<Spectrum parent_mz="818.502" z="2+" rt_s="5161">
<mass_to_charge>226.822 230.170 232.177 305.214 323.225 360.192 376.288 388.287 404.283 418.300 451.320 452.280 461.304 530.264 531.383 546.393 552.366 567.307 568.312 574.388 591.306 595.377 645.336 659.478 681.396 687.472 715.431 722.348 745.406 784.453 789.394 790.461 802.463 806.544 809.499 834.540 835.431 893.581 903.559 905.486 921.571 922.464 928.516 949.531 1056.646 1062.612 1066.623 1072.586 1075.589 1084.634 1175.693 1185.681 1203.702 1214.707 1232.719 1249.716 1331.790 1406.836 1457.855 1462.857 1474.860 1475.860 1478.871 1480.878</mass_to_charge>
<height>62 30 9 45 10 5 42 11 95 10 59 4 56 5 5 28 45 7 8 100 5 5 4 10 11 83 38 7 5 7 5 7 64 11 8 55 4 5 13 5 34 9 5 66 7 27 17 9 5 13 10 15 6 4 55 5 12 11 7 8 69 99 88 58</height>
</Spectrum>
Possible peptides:
  [+304.2071]-VGLLFSYTK[+304.2071] 99%
Mods: a TMTpro tag on the N-terminus and a TMTpro tag on K9; Theoretical neutral mass: 1634.9893 Da; Share of listed intensity explained: 62%; Observed mass: 1634.989 Da; Order taken from the database: none
Peak labels:
451.320	y1
552.366	y2
715.431	y3
802.463	y4
949.531	y5
1062.612	y6
1175.693	y7
1232.719	y8
404.283	b1
461.304	b2
574.388	b3
687.472	b4
834.540	b5
921.571	b6
1084.634	b7
1185.681	b8
784.453	y4-H2O
1214.707	y8-H2O
903.559	b6-H2O
1066.623	b7-H2O
376.288	a1
546.393	a3
659.478	a4
806.544	a5
893.581	a6
1056.646	a7
809.499	precursor-H2O(2+)
305.214	cleaved tag

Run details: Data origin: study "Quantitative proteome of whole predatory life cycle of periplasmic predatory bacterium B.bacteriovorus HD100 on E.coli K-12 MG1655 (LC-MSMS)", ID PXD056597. Sample organism: Bdellovibrio bacteriovorus HD100. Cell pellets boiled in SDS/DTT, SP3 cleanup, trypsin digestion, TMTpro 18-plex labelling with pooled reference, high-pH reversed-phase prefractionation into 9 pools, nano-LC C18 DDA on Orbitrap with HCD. Sample details: strain: HD100 and K-12 MG1655; material: cell pellet; genotype: wild type; medium: Ca/HEPES buffer. Proteins were proteolysed with trypsin. Analysis was carried out on Orbitrap Fusion Lumos.